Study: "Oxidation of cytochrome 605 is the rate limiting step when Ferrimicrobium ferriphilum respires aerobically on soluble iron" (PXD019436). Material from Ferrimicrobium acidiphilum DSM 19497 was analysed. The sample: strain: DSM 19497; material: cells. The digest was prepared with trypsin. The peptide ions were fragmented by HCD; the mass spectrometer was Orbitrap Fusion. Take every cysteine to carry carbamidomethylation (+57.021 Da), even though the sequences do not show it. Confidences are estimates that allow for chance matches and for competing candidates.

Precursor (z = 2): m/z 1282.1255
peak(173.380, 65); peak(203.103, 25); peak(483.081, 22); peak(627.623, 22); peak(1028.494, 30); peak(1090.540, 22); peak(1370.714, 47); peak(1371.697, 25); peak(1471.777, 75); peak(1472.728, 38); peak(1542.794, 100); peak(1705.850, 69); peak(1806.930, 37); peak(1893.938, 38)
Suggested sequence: NAQAGDLSTYATSPIWSVVDGPWK
Conf.: strong, 90%
Mods: none | Elemental formula: C116H171N29O37 | Calculated mass: 2562.2391 Da | Precursor mass error: -1.0 ppm | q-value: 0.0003 | Source protein: Periplasmic oligopeptide-binding protein (oppA, A0A0D8FXN5) | Protein positions: 245-268 | Neutral mass: 2562.236 Da | Stretches of unproven order: N1-L7, S13-K24
Fragment annotation: 1370.714 = y(12), 1471.777 = y(13), 1472.728 = b(15)-H2O, 1542.794 = y(14), 1705.850 = y(15), 1806.930 = y(16), 1893.938 = y(17)